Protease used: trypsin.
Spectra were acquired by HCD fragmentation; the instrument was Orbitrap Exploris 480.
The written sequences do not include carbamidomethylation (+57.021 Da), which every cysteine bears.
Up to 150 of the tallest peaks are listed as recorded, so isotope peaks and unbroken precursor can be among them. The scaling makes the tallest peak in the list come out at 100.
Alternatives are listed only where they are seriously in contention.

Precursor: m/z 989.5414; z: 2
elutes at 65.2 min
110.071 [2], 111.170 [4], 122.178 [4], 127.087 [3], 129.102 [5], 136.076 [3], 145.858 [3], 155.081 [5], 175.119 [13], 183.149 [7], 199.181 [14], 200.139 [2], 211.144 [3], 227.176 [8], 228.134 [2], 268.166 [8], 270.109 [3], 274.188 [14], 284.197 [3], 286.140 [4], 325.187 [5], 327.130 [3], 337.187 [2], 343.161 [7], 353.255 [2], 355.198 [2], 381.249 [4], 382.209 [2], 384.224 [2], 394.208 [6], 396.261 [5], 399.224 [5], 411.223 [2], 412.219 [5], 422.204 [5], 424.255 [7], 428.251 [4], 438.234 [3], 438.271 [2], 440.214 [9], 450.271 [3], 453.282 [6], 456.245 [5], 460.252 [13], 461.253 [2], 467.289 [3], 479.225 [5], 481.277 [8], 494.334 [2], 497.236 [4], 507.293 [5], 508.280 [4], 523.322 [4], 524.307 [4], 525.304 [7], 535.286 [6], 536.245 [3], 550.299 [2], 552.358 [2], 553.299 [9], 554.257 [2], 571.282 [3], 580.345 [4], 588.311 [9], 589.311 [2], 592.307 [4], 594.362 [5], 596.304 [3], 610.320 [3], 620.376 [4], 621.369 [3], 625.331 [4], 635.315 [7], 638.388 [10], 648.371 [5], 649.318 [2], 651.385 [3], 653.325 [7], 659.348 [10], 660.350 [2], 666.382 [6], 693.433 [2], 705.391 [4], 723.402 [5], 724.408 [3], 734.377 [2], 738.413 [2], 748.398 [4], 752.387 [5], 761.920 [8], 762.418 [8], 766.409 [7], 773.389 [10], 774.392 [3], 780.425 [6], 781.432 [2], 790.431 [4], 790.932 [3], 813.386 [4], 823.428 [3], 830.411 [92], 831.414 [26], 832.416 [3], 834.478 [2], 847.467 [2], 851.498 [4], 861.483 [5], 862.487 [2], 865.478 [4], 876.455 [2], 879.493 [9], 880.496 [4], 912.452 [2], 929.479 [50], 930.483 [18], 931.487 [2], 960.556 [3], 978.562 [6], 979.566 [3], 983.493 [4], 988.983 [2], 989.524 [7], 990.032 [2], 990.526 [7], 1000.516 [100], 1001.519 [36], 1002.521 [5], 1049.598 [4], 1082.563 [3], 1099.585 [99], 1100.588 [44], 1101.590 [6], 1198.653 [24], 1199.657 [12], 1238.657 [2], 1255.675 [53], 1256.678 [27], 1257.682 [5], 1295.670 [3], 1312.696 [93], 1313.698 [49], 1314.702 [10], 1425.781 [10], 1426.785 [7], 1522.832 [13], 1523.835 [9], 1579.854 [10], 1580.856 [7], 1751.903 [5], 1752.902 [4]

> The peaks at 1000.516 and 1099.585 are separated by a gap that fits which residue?
The residue matching the gap of 99.069 is valine (V), residue mass 99.068.

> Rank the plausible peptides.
{"LLGDGPLGGVVAVGNAQGEVR": "99%"}

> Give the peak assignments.
127.087 = internal GP-CO; 155.081 = internal GP; 175.119 = y1; 183.149 = internal PL-CO; 199.181 = a2; 211.144 = internal PL; 227.176 = b2; 228.134 = internal LGG; 268.166 = internal GPL; 270.109 = internal DGP; 274.188 = y2; 284.197 = b3; 286.140 = internal LGD; 325.187 = internal GPLG; 327.130 = internal GDGP; 343.161 = internal LGDG; 399.224 = b4; 424.255 = internal PLGGV; 428.251 = a5; 438.234 = b5-H2O; 456.245 = b5; 460.252 = y4; 461.253 = y4 iso1; 523.322 = internal PLGGVV; 525.304 = a6; 535.286 = b6-H2O; 550.299 = y11++; 553.299 = b6; 571.282 = y5-NH3; 588.311 = y5; 589.311 = y5 iso1; 638.388 = a7; 648.371 = b7-H2O; 659.348 = y6; 660.350 = y6 iso1; 666.382 = b7; 705.391 = b8-H2O; 723.402 = b8; 724.408 = b8 iso1; 761.920 = y16++; 762.418 = b9-H2O; 773.389 = y7; 774.392 = y7 iso1; 780.425 = b9; 781.432 = b9 iso1; 790.431 = y17++; 790.932 = y17++ iso1; 813.386 = y8-NH3; 830.411 = y8; 831.414 = y8 iso1; 832.416 = y8 iso2; 851.498 = a10; 861.483 = b10-H2O; 862.487 = b10-H2O iso1; 876.455 = y19++; 879.493 = b10; 880.496 = b10 iso1; 912.452 = y9-NH3; 929.479 = y9; 930.483 = y9 iso1; 931.487 = y9 iso2; 960.556 = b11-H2O; 978.562 = b11; 979.566 = b11 iso1; 983.493 = y10-NH3; 1000.516 = y10; 1001.519 = y10 iso1; 1002.521 = y10 iso2; 1049.598 = b12; 1082.563 = y11-NH3; 1099.585 = y11; 1100.588 = y11 iso1; 1101.590 = y11 iso2; 1198.653 = y12; 1199.657 = y12 iso1; 1238.657 = y13-NH3; 1255.675 = y13; 1256.678 = y13 iso1; 1257.682 = y13 iso2; 1295.670 = y14-NH3; 1312.696 = y14; 1313.698 = y14 iso1; 1314.702 = y14 iso2; 1425.781 = y15; 1426.785 = y15 iso1; 1522.832 = y16; 1523.835 = y16 iso1; 1579.854 = y17; 1580.856 = y17 iso1; 1751.903 = y19; 1752.902 = y19 iso1